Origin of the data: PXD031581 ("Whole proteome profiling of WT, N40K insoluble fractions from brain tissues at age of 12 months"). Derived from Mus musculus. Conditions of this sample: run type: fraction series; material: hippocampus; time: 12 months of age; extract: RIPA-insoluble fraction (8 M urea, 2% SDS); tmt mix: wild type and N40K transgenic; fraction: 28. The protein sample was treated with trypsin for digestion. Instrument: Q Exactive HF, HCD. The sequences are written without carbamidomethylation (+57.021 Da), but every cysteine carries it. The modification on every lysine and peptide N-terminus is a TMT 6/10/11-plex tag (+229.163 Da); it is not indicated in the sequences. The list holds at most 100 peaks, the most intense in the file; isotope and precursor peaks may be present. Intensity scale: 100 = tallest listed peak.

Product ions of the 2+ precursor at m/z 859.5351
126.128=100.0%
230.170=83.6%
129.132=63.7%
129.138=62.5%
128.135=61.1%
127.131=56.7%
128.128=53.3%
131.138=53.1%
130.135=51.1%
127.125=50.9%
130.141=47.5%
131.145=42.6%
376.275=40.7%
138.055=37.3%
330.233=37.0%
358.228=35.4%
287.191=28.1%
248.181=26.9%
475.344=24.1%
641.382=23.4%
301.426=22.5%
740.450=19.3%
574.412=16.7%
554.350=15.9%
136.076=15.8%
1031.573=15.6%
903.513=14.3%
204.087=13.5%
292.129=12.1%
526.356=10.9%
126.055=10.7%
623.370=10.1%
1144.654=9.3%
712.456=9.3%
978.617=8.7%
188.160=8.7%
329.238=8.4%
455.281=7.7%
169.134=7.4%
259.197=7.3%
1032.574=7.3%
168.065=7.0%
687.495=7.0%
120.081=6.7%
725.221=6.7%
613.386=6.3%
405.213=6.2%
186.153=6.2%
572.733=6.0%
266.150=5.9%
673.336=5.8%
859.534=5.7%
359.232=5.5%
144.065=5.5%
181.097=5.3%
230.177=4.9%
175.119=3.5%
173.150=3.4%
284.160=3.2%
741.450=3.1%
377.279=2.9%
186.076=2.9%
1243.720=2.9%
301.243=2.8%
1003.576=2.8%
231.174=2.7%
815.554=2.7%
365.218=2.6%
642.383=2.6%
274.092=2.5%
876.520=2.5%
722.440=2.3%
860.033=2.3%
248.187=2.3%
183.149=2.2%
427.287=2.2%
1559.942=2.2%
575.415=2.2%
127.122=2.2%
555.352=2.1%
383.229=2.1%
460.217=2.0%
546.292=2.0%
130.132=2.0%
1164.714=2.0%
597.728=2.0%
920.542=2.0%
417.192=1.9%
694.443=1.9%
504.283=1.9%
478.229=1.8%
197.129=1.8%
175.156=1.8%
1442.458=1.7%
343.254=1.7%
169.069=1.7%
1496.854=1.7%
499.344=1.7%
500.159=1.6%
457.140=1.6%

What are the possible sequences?
GAPVSVYQLVVK
Match confidence: confident
Runners-up: nothing close

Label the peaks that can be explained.
126.128 = reporter ion; 127.122 = reporter ion; 127.125 = reporter ion; 127.131 = reporter ion; 128.128 = reporter ion; 128.135 = reporter ion; 129.132 = reporter ion; 129.138 = reporter ion; 130.132 = reporter ion; 130.135 = reporter ion; 130.141 = reporter ion; 131.138 = reporter ion; 131.145 = reporter ion; 136.076 = Imm-Y; 169.134 = PV-CO internal; 197.129 = PV internal; 230.170 = tag ion; 231.174 = tag ion 13C; 259.197 = a1; 266.150 = PVS-H2O internal; 284.160 = PVS internal; 287.191 = b1; 292.129 = YQ internal; 330.233 = a2; 358.228 = b2; 359.232 = b2 13C; 376.275 = y1; 377.279 = y1 13C; 383.229 = PVSV internal; 405.213 = YQL internal; 427.287 = a3; 455.281 = b3; 475.344 = y2; 478.229 = SVYQ internal; 504.283 = VYQL internal; 526.356 = a4; 546.292 = PVSVY internal; 554.350 = b4; 555.352 = b4 13C; 574.412 = y3; 575.415 = y3 13C; 613.386 = a5; 623.370 = b5-H2O; 641.382 = b5; 642.383 = b5 13C; 687.495 = y4; 712.456 = a6; 722.440 = b6-H2O; 740.450 = b6; 741.450 = b6 13C; 815.554 = y5; 859.534 = parent^2; 860.033 = parent^2 13C; 903.513 = b7; 978.617 = y6; 1003.576 = a8; 1031.573 = b8; 1032.574 = b8 13C; 1144.654 = b9; 1164.714 = y8; 1243.720 = b10

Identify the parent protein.
Receptor-type tyrosine-protein phosphatase T (Ptprt, Q99M80), residues 622 to 633.

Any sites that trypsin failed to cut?
Missed cleavages: none.